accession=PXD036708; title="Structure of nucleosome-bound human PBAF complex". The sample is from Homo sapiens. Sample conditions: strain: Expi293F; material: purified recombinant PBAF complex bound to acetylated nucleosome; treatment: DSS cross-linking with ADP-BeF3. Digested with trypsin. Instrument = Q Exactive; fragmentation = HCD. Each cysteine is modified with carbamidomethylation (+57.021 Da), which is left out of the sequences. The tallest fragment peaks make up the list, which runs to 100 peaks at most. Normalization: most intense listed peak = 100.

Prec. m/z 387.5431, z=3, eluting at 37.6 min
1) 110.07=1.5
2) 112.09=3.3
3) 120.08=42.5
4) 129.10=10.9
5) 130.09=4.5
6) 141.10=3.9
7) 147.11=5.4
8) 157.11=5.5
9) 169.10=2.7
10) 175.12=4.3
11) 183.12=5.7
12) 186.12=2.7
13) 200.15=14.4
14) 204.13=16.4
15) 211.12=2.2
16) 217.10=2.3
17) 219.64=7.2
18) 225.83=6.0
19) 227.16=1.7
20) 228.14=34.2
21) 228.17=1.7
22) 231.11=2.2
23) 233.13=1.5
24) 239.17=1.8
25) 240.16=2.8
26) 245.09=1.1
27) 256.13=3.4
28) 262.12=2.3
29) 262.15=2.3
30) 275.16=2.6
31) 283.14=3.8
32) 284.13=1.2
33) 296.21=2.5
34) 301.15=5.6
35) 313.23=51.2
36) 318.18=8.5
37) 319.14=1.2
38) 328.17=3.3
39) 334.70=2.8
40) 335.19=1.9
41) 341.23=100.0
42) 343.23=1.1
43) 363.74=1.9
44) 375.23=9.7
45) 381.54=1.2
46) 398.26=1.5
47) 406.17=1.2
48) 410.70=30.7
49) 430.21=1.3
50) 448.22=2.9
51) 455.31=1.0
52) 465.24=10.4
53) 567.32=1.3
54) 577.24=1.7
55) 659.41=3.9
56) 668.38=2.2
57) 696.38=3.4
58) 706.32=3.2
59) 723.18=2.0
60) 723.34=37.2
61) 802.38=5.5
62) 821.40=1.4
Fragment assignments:
* 341.23 = b3
* 313.23 = a3
* 120.08 = immonium F
* 723.34 = y6
* 228.14 = b2
* 410.70 = y7++
* 204.13 = y2
* 200.15 = a2
* 129.10 = y1-H2O
* 465.24 = y4
* 318.18 = y3
* 219.64 = b4++
* 301.15 = y3-NH3
* 802.38 = y7-H2O
* 147.11 = y1
* 130.09 = y1-NH3
* 696.38 = b6
* 112.09 = immonium R-NH3
* 706.32 = y6-NH3
* 448.22 = y4-NH3
* 186.12 = y2-H2O
* 275.16 = b5++
* 262.12 = int FN
* 668.38 = a6
* 211.12 = b2-NH3
* 233.13 = y4++
* 406.17 = int E(-h2o)FF
* 319.14 = int FNG
* 381.54 = precursor-H2O+++
Match: RALPE(-h2o)FFNGK 0.80; or another sequence or form 0.20